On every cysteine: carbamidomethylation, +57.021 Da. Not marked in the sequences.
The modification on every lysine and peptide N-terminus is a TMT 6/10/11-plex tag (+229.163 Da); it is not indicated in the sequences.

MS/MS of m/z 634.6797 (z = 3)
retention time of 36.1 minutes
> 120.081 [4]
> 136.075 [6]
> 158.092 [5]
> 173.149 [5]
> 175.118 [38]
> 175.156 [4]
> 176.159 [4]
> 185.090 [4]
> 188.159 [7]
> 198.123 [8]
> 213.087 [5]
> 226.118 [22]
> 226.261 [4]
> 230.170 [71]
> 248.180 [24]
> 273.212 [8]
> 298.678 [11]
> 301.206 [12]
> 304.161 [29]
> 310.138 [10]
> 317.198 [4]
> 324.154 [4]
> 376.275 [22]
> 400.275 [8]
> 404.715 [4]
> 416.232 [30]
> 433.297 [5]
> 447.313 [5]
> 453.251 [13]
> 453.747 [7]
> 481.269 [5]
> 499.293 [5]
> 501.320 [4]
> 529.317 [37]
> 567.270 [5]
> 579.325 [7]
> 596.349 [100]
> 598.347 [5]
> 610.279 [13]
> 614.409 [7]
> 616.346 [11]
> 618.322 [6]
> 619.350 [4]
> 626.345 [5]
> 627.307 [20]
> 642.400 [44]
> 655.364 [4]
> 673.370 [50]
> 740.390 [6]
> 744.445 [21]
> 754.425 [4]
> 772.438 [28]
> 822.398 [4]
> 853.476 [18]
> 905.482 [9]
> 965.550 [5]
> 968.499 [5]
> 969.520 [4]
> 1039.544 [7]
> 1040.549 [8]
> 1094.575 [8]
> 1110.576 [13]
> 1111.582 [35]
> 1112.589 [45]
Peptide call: AVESGVPQPPDPPVQR
Posterior probability: 99%
Modifications: only the fixed ones; Monoisotopic mass: 1901.0210 Da; Mass error: -1.9 ppm; Backbone bonds with an ion: 11 of 15; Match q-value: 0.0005; Residues whose order the peaks leave open: P7-Q8, P10-D11, P13-Q15
Peak identities:
| m/z | ion |
|---|---|
| 158.092 | y1-NH3 |
| 175.118 | y1 |
| 185.090 | int. PD-CO |
| 198.123 | int. PQ-CO |
| 213.087 | int. PD |
| 226.118 | int. PQ |
| 230.170 | cleaved tag |
| 273.212 | a1 |
| 298.678 | y5++ |
| 301.206 | b1 |
| 310.138 | int. PPD |
| 400.275 | b2 |
| 404.715 | y7++ |
| 499.293 | y4 |
| 501.320 | a3 |
| 529.317 | b3 |
| 579.325 | y5-NH3 |
| 596.349 | y5 |
| 616.346 | b4 |
| 655.364 | b5-H2O |
| 673.370 | b5 |
| 744.445 | a6 |
| 754.425 | b6-H2O |
| 772.438 | b6 |
| 905.482 | y8 |
| 1112.589 | y10-H2O |

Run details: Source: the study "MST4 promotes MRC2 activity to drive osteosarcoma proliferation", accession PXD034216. Taxon: Homo sapiens. Protein cleavage by trypsin. The instrument in this experiment was Orbitrap Fusion; ions were fragmented by HCD.